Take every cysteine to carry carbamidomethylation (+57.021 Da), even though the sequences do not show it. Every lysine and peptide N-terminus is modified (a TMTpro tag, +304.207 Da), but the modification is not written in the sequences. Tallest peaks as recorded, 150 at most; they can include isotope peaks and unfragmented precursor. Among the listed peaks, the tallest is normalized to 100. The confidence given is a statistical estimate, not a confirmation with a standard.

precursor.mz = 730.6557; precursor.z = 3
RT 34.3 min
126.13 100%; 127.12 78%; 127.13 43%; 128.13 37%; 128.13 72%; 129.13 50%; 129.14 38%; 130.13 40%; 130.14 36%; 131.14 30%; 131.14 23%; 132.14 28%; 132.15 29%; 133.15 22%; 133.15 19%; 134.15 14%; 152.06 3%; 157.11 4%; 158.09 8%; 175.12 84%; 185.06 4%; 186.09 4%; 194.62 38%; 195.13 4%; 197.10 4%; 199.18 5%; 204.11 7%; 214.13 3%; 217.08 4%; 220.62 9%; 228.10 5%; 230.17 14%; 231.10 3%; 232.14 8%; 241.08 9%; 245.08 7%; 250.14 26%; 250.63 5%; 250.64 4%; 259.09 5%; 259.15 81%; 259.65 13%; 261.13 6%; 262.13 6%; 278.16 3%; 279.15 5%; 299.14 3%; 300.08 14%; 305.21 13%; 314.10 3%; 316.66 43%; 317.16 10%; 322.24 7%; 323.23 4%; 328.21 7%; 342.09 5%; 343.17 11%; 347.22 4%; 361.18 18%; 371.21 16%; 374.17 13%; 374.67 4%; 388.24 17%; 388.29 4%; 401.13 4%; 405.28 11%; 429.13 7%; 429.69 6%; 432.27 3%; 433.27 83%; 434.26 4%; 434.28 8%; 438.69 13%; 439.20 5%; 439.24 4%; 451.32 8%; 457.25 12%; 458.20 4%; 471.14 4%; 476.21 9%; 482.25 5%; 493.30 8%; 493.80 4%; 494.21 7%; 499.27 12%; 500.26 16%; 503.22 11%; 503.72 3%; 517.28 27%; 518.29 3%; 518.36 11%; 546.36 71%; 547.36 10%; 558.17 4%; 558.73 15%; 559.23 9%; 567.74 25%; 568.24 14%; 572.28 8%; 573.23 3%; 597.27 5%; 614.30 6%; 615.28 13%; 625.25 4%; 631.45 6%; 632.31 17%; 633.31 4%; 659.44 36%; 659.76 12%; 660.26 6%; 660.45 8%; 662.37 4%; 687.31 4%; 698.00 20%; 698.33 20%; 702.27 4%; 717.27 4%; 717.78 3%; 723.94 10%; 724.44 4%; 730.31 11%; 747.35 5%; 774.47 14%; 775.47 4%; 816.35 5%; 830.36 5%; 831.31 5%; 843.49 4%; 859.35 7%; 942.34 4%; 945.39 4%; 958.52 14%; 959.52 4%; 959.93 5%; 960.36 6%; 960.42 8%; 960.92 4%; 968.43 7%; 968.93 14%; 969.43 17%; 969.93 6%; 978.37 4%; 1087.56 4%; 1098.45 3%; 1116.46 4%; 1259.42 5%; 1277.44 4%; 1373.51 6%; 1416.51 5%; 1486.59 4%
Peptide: QLLDS[Phospho]DEEEDDEGRR
Chance of being right: 99%
Alternatives: none close
Precursor mass error: +0.3 ppm
Explained intensity: 81%
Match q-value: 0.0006
Residues whose order the peaks leave open: G13-R14
What each peak is: [(126.13, "reporter"), (127.12, "reporter"), (127.13, "reporter"), (128.13, "reporter"), (128.13, "reporter"), (129.13, "reporter"), (129.14, "reporter"), (130.13, "reporter"), (130.14, "reporter"), (131.14, "reporter"), (131.14, "reporter"), (132.14, "reporter"), (132.15, "reporter"), (133.15, "reporter"), (133.15, "reporter"), (134.15, "reporter"), (157.11, "y1-H2O"), (158.09, "y1-NH3"), (175.12, "y1"), (194.62, "y3 2+"), (195.13, "y3 2+ iso1"), (214.13, "int. GR"), (217.08, "int. DE-CO"), (231.10, "int. EE-CO"), (241.08, "int. EE-H2O"), (245.08, "int. DE"), (250.14, "y4-H2O 2+"), (250.63, "y4-NH3 2+"), (250.64, "y4-H2O 2+ iso1"), (259.09, "int. EE"), (259.15, "y4 2+"), (259.65, "y4 2+ iso1"), (305.21, "tag ion"), (316.66, "y5 2+"), (317.16, "y5 2+ iso1"), (343.17, "int. EGR"), (371.21, "y3-NH3"), (374.17, "y6 2+"), (374.67, "y6 2+ iso1"), (388.24, "y3"), (405.28, "a1"), (429.69, "y7-H2O 2+"), (433.27, "b1"), (434.28, "b1 iso1"), (438.69, "y7 2+"), (439.20, "y7 2+ iso1"), (458.20, "int. DEGR"), (494.21, "y8-H2O 2+"), (499.27, "y4-H2O"), (500.26, "y4-NH3"), (503.22, "y8 2+"), (503.72, "y8 2+ iso1"), (517.28, "y4"), (518.29, "y4 iso1"), (518.36, "a2"), (546.36, "b2"), (547.36, "b2 iso1"), (558.73, "y9-H2O 2+"), (559.23, "y9-H2O 2+ iso1"), (567.74, "y9 2+"), (568.24, "y9 2+ iso1"), (614.30, "y5-H2O"), (615.28, "y5-NH3"), (625.25, "y10 2+"), (631.45, "a3"), (632.31, "y5"), (633.31, "y5 iso1"), (659.44, "b3"), (659.76, "y11-H3PO4 2+"), (660.26, "y11-H3PO4 2+ iso1"), (660.45, "b3 iso1"), (698.00, "p-H3PO4 3+"), (698.33, "p-H3PO4 3+ iso1"), (717.27, "y12-H3PO4 2+"), (717.78, "y12-H3PO4 2+ iso1"), (747.35, "y6"), (774.47, "b4"), (775.47, "b4 iso1"), (830.36, "y14-H3PO4 2+"), (843.49, "b5-H3PO4"), (859.35, "y7-NH3"), (958.52, "b6-H3PO4"), (959.52, "b6-H3PO4 iso1"), (1087.56, "b7-H3PO4"), (1116.46, "y9-H2O")]

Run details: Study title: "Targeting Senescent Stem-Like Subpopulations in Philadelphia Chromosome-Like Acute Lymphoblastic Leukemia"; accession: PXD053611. The sample was taken from Mus musculus. Sample details: run type: fraction series; material: leukemia cells from xenograft; health: CRLF2-rearranged Ph-like B-cell acute lymphoblastic leukemia; treatment: ruxolitinib in vivo; extract: TiO2 phosphopeptide enrichment; mixed channels: ruxolitinib 0, 3, 7, 28, 56 days in two xenograft models; fraction: 6. Proteolysis: trypsin. Fragmentation was carried out by HCD, with Q Exactive HF as the instrument.